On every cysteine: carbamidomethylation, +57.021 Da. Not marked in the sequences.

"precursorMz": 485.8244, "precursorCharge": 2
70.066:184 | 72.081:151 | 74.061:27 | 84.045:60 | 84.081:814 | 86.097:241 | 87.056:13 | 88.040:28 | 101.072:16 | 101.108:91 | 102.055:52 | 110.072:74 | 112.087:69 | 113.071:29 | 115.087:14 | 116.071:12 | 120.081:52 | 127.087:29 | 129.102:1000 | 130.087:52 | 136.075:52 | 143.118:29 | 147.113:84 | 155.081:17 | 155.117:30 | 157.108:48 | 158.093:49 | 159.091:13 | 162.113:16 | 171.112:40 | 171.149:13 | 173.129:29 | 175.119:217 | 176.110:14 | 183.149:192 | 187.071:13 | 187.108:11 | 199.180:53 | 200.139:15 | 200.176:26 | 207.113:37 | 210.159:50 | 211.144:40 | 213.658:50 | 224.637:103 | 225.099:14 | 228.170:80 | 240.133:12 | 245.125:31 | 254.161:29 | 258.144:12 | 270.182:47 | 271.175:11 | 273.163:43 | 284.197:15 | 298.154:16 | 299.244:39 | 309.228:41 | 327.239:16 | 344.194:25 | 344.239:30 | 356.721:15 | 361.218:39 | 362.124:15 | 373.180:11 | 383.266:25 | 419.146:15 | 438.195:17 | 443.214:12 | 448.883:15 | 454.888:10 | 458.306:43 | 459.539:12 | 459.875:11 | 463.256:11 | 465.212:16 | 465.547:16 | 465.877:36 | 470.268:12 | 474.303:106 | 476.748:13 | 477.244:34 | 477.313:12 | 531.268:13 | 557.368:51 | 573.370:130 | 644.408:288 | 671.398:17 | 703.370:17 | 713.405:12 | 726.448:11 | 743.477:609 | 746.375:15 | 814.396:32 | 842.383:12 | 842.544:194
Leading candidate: KVVAVIVSR, probability 99%
Molecular formula: C44H83N13O11
Monoisotopic mass: 969.6335 Da
Precursor mass error: +0.8 ppm
Intensity explained: 53%
From protein: Uncharacterized protein (DPMN_143675, A0A9D4GE57)
Protein's organism: Dreissena polymorpha
Residues whose order the peaks leave open: V7-S8
Peak labels:
175.119,y1+
361.218,y3+
474.303,y4+
573.370,y5+
644.408,y6+
743.477,y7+
842.544,y8+
228.170,b2+
327.239,b3+
157.108,y1-H2O+
158.093,y1-NH3+
245.125,y2-NH3+
344.194,y3-NH3+
726.448,y7-NH3+
210.159,b2-H2O+
211.144,b2-NH3+
309.228,b3-H2O+
101.108,a1+
200.176,a2+
299.244,a3+
477.313,precursor-NH3++
270.182,internal VVA
284.197,internal AVI
383.266,internal VAVI
72.081,Imm-V
84.081,Imm-K-NH3
86.097,Imm-L/I
112.087,Imm-R-NH3

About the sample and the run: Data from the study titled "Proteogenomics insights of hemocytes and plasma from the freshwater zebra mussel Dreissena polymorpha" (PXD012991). The analysed material came from Dreissena polymorpha. Protease: trypsin. Measured on Q Exactive.